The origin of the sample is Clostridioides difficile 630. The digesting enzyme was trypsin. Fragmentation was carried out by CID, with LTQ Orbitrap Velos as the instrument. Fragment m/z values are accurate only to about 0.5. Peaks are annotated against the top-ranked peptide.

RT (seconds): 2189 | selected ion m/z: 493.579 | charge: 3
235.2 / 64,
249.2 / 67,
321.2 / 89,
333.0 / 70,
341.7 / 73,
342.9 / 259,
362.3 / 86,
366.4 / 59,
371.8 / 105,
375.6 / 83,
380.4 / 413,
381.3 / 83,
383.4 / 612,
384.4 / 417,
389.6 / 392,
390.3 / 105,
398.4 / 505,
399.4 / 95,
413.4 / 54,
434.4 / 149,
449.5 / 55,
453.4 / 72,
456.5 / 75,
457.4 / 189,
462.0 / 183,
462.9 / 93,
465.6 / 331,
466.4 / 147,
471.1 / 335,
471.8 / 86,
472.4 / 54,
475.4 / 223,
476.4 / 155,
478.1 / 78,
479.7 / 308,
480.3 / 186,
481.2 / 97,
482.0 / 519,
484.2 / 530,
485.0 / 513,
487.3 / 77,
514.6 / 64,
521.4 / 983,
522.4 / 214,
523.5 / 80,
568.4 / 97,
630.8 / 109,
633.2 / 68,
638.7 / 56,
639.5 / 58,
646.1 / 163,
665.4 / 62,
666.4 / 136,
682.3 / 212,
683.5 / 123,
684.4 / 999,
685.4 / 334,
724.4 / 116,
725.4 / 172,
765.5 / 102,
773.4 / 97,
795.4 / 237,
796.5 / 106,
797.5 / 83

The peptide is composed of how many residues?
Residue count: 14.

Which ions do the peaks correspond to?
249.2 → b5++
321.2 → y3
341.7 → b7++
342.9 → y6++
398.4 → b8++
434.4 → y4
456.5 → y8++
479.7 → b9++
521.4 → y5
522.4 → y5 13C
568.4 → b6
646.1 → y12++
665.4 → b7-NH3
666.4 → y6-H2O
682.3 → b7
683.5 → b7 13C
684.4 → y6
685.4 → y6 13C
795.4 → b8
796.5 → b8 13C

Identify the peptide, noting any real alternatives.
1) STNHGANLYSLSSK: 0.99

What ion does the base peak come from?
The peak at m/z 684.4 is y6: the last 6 residues (YSLSSK), charge 1+.

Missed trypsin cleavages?
There are none.

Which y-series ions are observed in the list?
y3, y4, y5, y6, y8 and y12.